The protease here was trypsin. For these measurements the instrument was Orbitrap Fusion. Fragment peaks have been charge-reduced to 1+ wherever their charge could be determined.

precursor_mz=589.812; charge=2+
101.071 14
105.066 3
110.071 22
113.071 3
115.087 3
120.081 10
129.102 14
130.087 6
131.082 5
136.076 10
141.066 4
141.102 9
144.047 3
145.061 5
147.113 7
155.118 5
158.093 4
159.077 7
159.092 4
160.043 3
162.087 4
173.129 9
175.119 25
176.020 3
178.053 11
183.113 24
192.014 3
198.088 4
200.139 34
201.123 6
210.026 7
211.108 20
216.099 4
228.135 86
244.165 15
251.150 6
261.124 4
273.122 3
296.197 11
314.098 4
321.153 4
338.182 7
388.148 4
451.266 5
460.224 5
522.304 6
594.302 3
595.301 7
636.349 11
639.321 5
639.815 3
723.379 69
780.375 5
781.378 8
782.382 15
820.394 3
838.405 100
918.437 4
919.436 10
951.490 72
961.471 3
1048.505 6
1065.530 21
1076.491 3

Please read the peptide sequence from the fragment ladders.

The neutral mass is 1177.609 Da for the 2+ precursor at m/z 589.812.

y series, reading in from the C-terminus, initial value water plus a proton (19.018):
y1 175.119: +156.101 = R
y2 338.182: +163.063 = Y
y3 451.266: +113.084 = L/I
y4 522.304: +71.038 = A
y5 636.349: +114.045 = N
y6 723.379: +87.030 = S
y7 838.405: +115.026 = D
y8 951.490: +113.085 = L/I
y9 1065.530: +114.040 = N
Between the last y ion and the whole peptide (MH+): 113.09 = L/I

Matched to INIDSNALYR, 1177.609 Da calc. Telling L from I takes more than these masses.

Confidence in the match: confident
Peak annotations: y7 (838.41), b2 (228.14), y8 (951.49), y6 (723.38), a2 (200.14), y1 (175.12), y9 (1065.53), b2-NH3 (211.11), y5 (636.35), imm(Y) (136.08), y2 (338.18), y4 (522.30), y9-NH3 (1048.51), y3 (451.27), int(DSNA) (388.15), y1-NH3 (158.09), y2-NH3 (321.15), y7-H2O (820.39), int(SNA) (273.12)